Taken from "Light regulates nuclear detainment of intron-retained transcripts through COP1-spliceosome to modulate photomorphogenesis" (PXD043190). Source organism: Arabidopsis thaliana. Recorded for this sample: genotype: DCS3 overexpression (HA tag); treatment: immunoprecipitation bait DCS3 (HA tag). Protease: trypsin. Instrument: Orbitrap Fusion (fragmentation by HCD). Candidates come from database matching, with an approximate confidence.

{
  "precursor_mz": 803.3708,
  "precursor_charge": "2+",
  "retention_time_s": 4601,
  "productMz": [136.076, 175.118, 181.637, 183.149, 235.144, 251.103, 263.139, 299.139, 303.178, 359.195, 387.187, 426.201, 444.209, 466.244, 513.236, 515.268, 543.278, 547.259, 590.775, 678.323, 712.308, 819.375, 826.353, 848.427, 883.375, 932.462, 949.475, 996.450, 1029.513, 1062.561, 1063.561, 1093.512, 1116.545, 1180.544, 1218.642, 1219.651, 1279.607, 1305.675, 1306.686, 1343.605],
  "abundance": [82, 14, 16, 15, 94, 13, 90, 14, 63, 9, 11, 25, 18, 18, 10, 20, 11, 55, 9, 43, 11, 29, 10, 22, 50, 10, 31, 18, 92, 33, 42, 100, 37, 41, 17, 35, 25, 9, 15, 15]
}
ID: VYYSPLGNFM[+15.9949]DQR
Match confidence: near certain, 99%
Lower-ranked matches: n/a
PTMs: oxidation on M10
Chemical formula: C72H104N18O22S
Intensity explained: 70%
Bonds covered: 9 of 12
Order taken from the database: V1-Y2, F9-D11
Annotated peaks: {"Imm-Y": 136.076, "y1": 175.118, "a2": 235.144, "internal YS": 251.103, "b2": 263.139, "y2": 303.178, "b3": 426.201, "b4": 513.236, "y9 2+": 547.259, "y10 2+": 590.775, "y5": 712.308, "y7-CH4SO": 819.375, "y6": 826.353, "y7": 883.375, "y8-CH4SO": 932.462, "y8": 996.450, "y9-CH4SO": 1029.513, "y9": 1093.512, "y10-CH4SO": 1116.545, "y10": 1180.544, "y11-CH4SO": 1279.607, "y11": 1343.605}